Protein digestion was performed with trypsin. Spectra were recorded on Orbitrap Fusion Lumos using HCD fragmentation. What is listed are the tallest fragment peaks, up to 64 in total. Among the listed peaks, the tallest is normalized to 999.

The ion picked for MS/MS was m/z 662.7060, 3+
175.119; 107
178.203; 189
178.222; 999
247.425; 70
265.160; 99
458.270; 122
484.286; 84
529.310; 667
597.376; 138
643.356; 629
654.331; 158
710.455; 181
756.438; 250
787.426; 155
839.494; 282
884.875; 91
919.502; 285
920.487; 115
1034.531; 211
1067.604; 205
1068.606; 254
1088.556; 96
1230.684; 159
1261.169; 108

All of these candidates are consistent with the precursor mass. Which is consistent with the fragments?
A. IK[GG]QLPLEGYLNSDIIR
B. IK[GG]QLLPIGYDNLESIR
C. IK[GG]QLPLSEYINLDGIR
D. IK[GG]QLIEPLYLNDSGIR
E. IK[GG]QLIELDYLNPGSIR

Candidate E.

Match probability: 99%
Assigned peaks: 175.119 [y1] | 529.310 [y5] | 265.160 [y5^2] | 643.356 [y6] | 756.438 [y7] | 919.502 [y8] | 1034.531 [y9] | 484.286 [b3] | 597.376 [b4] | 710.455 [b5] | 839.494 [b6] | 1067.604 [b8] | 1230.684 [b9] | 1068.606 [b8+i]